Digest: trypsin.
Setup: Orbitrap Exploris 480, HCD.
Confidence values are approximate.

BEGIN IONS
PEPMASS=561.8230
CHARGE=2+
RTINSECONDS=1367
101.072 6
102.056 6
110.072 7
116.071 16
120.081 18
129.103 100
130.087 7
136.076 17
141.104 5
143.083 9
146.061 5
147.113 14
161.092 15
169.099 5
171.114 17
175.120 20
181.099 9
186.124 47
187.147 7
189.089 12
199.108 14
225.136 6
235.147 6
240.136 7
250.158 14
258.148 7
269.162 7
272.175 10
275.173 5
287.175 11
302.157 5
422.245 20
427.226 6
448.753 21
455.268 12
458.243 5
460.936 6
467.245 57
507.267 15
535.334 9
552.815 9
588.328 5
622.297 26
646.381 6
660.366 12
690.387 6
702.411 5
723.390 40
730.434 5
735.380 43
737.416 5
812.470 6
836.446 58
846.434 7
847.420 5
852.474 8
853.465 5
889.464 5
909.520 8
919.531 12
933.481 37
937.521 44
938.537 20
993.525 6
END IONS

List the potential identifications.
- GKTLGMIFQK (99%)

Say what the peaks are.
{"y1-H2O": 129.103, "b2": 186.124, "y8": 937.521, "y6": 723.390, "y3": 422.245, "imm F": 120.081, "y1": 147.113, "y8-H2O": 919.531, "b3": 287.175, "prec-H2O++": 552.815, "y4": 535.334, "y2-NH3": 258.148, "b3-H2O": 269.162, "y1-NH3": 130.087, "imm Q": 101.072, "LGM internal": 302.157, "y2": 275.173, "b6": 588.328, "b2-NH3": 169.099}

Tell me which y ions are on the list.
y1, y2, y3, y4, y6 and y8.